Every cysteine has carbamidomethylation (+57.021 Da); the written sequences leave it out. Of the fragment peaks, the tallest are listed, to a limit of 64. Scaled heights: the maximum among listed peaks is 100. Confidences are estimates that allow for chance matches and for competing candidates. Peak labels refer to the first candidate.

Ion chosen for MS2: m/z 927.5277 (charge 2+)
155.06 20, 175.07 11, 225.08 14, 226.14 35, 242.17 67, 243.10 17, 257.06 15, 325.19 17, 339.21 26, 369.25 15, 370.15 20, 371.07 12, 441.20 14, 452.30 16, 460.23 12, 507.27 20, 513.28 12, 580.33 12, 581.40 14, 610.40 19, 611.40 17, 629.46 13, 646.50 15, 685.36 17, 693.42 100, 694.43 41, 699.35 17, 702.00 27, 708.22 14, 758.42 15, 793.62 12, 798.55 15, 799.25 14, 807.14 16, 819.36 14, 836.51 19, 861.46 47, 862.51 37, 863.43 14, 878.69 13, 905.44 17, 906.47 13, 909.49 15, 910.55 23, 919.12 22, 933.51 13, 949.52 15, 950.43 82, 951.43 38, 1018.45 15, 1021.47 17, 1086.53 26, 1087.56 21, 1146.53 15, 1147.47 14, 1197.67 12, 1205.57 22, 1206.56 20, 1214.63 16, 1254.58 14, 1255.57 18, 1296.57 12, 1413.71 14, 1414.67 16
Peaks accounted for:
155.06,y1 +K[+8.0142]
226.14,y2 +A
339.21,y3 +L
452.30,y4 +L
580.33,y5 +Q
836.51,y7 +QQ
949.52,y8 +I
1086.53,y9 +H
1214.63,y10 +Q
1413.71,y12 +AQ
807.14,y14++ +QA
242.17,b2 +LQ
370.15,b3 +Q
441.20,b4 +A
905.44,b8
1018.45,b9 +I
1146.53,b10 +Q
702.00,b12++ +QQ
758.42,b13++ +L
1197.67,y10-NH3
225.08,b2-NH3
1087.56,y9 M+1
Peptide: LQQAAQQHIQQQLLAK[+8.0142]
Confidence: 99%
Modified residues: a heavy SILAC label on K16; Formula: C74[13C]6H136N24[15N]2O24; Theoretical neutral mass: 1853.0363 Da; Share of listed intensity explained: 33%; Backbone bonds with an ion: 13 of 15; Protein match: G patch domain-containing protein 8 (GPATCH8, Q9UKJ3); Position in protein: 1323-1338; Organism: Homo sapiens; Observed mass: 1853.041 Da; Residues whose order the peaks leave open: L1-Q2, A5-Q6

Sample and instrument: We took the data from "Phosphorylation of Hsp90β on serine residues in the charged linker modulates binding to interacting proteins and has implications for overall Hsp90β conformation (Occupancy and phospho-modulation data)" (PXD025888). Taxonomy: Homo sapiens. Spectrometer: Orbitrap Fusion. Fragments were measured at unit resolution, so match them within 0.5 m/z.